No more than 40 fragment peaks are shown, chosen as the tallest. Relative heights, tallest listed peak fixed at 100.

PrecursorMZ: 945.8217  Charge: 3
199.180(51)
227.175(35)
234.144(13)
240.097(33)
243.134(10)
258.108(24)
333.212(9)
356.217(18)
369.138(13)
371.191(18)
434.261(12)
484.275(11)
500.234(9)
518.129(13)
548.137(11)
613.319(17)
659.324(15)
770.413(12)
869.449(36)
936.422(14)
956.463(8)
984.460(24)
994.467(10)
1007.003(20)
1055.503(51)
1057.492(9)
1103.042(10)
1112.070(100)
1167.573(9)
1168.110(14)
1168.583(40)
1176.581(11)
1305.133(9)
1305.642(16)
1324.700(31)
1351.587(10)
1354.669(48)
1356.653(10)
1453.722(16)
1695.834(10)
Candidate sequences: {"LLEQEPITTDGGKVWIADSSNFTVSK": "99%"}
Mods: none | Calculated monoisotopic mass: 2834.4338 Da | Error: +3.3 ppm | Intensity explained: 79% | Bonds covered: 15 of 25 | Source protein: Oxalate decarboxylase (BATR1942_14555, A0ABN3ZFJ5) | Taxon: Bacillus atrophaeus | Observed mass: 2834.443 Da
Identified fragments:
199.180(51) = a2
227.175(35) = b2
234.144(13) = y2
240.097(33) = EQ-H2O internal
243.134(10) = LE internal
258.108(24) = EQ internal
333.212(9) = y3
356.217(18) = b3
369.138(13) = n/a
371.191(18) = LEQ internal
434.261(12) = y4
484.275(11) = b4
500.234(9) = LEQE internal
518.129(13) = n/a
548.137(11) = n/a
613.319(17) = b5
659.324(15) = n/a
770.413(12) = n/a
869.449(36) = y8
936.422(14) = n/a
956.463(8) = y18²⁺
984.460(24) = y9
994.467(10) = n/a
1007.003(20) = y19²⁺
1055.503(51) = y10
1057.492(9) = n/a
1103.042(10) = y21-H2O²⁺
1112.070(100) = y21²⁺
1167.573(9) = y22-H2O²⁺
1168.110(14) = n/a
1168.583(40) = y11
1176.581(11) = y22²⁺
1305.133(9) = y24²⁺
1305.642(16) = y24²⁺ isotope
1324.700(31) = n/a
1351.587(10) = n/a
1354.669(48) = y12
1356.653(10) = n/a
1453.722(16) = y13
1695.834(10) = n/a

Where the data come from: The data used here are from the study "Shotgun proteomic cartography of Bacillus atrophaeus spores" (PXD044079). The sample originates from Bacillus atrophaeus ATCC 9372. The sample: strain: ATCC 9372; material: spores; extract: SDS-PAGE single band, trypsin digest. Peptides were produced with trypsin as the protease. The data come from Q Exactive HF.